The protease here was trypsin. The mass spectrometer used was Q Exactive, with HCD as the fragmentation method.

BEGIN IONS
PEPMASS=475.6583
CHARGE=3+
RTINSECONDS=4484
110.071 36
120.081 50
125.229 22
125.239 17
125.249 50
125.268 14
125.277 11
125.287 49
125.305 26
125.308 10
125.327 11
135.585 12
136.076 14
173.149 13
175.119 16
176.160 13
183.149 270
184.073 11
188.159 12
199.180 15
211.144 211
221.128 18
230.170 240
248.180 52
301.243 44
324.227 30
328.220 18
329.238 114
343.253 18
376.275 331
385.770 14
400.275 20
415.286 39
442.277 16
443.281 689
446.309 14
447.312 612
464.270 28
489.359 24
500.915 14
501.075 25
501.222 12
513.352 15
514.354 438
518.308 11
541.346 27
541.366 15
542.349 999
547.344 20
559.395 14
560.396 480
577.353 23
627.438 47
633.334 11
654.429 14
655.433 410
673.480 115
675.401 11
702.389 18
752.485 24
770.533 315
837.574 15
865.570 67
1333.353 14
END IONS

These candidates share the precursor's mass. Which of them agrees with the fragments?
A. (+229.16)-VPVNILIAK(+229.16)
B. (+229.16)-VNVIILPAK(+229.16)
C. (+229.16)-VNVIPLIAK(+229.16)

The answer is C. How many b and y ions does each candidate match? 7 for A, 8 for B and 12 for C.

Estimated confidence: confident
Fragment assignments:
m/z 183.15: IP-CO internal
m/z 211.14: IP internal
m/z 230.17: whole tag
m/z 301.24: a(1)
m/z 324.23: IPL internal
m/z 329.24: b(1)
m/z 376.28: y(1)
m/z 385.77: y(5)++
m/z 415.29: a(2)
m/z 443.28: b(2)
m/z 447.31: y(2)
m/z 514.35: a(3)
m/z 542.35: b(3)
m/z 560.40: y(3)
m/z 627.44: a(4)
m/z 655.43: b(4)
m/z 673.48: y(4)
m/z 752.49: b(5)
m/z 770.53: y(5)
m/z 837.57: a(6)
m/z 865.57: b(6)